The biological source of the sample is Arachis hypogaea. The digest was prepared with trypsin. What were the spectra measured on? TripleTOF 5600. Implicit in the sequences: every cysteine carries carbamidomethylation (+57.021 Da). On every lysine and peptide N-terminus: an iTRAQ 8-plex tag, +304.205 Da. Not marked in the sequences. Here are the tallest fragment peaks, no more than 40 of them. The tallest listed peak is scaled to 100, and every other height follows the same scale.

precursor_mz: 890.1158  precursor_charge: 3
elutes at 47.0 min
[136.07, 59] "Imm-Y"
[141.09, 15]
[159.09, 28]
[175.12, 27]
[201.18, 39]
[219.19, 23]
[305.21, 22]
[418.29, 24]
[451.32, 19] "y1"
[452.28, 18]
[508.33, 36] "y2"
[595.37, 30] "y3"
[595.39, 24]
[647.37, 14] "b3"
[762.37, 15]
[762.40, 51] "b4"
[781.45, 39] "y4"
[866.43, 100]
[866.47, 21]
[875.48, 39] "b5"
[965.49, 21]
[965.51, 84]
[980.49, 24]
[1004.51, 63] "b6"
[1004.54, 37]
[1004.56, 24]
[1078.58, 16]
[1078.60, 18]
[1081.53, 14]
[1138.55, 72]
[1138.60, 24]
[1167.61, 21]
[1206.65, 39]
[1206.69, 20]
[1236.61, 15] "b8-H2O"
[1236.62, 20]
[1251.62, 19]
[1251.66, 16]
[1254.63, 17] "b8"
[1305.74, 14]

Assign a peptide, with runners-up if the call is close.
INDDLEYSVEIYEWSGK
Conf.: 0.99
Other contenders: none in contention
Probably mixed in: FGNQDVIAGVILGTGTNAAYVER, 3+, precursor 890.46. Ions: y1 175.12, b5 866.43, b6 965.51, b7 1078.58, y10 1081.53, y11 1138.55, b9 1206.65